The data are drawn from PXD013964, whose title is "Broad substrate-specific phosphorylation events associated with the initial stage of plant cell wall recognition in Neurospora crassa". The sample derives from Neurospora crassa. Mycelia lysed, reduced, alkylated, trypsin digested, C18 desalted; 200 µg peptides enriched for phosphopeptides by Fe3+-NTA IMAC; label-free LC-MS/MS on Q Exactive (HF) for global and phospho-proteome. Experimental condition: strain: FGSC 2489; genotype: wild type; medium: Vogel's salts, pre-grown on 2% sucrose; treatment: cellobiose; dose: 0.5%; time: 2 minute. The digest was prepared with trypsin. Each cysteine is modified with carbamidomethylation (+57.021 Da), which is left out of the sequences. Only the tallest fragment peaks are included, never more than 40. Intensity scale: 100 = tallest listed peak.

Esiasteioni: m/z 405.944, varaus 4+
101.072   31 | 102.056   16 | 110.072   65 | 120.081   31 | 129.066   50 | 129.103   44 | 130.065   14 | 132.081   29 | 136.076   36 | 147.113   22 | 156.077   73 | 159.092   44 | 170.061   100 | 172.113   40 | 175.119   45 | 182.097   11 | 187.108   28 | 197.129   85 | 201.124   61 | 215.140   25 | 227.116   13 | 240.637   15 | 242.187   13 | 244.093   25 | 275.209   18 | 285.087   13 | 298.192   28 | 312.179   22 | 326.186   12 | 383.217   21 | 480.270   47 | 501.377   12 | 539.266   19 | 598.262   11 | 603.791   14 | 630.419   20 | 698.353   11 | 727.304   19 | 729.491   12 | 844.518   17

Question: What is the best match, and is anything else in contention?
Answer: WDIEYYRDPAHR
Confidence: 0.99

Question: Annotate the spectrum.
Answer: {"102.056": "Imm-E", "110.072": "Imm-H", "136.076": "Imm-Y", "159.092": "Imm-W", "175.119": "y1", "240.637": "y4^2", "312.179": "y2", "383.217": "y3", "480.270": "y4", "539.266": "y8^2", "598.262": "internal YYRD", "603.791": "y9^2"}

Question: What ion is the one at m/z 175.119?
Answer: m/z 175.119, ion y1, the last residue (R), charge 1+.

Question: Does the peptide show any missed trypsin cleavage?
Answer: 1, on the C-terminal side of R7.